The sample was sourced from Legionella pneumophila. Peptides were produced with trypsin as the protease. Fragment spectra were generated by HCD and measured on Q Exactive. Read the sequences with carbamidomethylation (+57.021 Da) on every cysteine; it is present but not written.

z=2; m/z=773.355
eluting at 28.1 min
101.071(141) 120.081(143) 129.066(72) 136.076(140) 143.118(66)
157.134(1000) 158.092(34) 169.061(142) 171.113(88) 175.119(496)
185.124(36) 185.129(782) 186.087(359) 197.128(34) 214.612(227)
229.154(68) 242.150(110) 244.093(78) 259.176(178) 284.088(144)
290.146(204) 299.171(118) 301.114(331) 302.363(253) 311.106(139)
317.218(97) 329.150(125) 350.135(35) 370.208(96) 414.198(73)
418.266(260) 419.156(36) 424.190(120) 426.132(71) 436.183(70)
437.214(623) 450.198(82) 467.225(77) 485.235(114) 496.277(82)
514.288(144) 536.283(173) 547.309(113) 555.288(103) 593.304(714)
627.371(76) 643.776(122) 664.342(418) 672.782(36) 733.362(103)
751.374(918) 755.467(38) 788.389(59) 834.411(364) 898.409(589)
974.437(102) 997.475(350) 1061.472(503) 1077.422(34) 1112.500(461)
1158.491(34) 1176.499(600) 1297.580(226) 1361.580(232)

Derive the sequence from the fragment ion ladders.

The neutral mass is 1544.695 Da for the 2+ precursor at m/z 773.355.

The y-ion series, read from the C-terminus, with a start of 19.018 (water plus a proton):
y1 175.119: +156.101 = R
y2 290.146: +115.027 = D
y3 437.214: +147.068 = F
y4 536.283: +99.069 = V
y5 593.304: +57.021 = G
y6 664.342: +71.038 = A
y7 751.374: +87.032 = S
y8 898.409: +147.035 = M(+15.99)
y9 1061.472: +163.063 = Y
y10 1176.499: +115.027 = D
y12 1361.580: +185.081 = a gap that may be A + N, or G + Q (this step gives no order)
Remaining mass between the last y ion and MH+: 184.12 = a gap that may be A + L/I (this step gives no order)

Reading from the N-terminal end, the b series starts at a proton (1.007):
b2 185.129: +184.122 = a gap that may be A + L/I (this step gives no order)
b3 242.150: +57.021 = G
b4 370.208: +128.058 = Q
b5 485.235: +115.027 = D

Result: [gap 184.122]GQDYM[Oxidation]SAGVFDR, incomplete where a mass is shown.

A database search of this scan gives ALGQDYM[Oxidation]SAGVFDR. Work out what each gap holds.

184.122 Da is AL, whose residues add up to 184.121.
The peptide's calculated mass is 1544.693 Da.

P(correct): 0.99
Fragment assignments: imm Q (101.07), imm F (120.08), internal-AG (129.07), imm Y (136.08), internal-LG-CO (143.12), a2+ (157.13), y1-NH3+ (158.09), internal-LG (171.11), y1+ (175.12), b2+ (185.13), internal-GQ (186.09), b3+ (242.15), internal-QD (244.09), y2+ (290.15), internal-LGQ (299.17), internal-GQD (301.11), internal-YM[Oxidation] (311.11), b4+ (370.21), internal-LGQD (414.20), internal-DYM[Oxidation] (426.13), y3+ (437.21), b5-H2O+ (467.23), b5+ (485.24), y4+ (536.28), y5+ (593.30), y11-H2O++ (643.78), y6+ (664.34), y12-NH3++ (672.78), y7-H2O+ (733.36), y7+ (751.37), y8-CH4SO+ (834.41), y8+ (898.41), y9-CH4SO+ (997.48), y9+ (1061.47), y10-CH4SO+ (1112.50), y10-H2O+ (1158.49), y10+ (1176.50), y12-CH4SO+ (1297.58), y12+ (1361.58)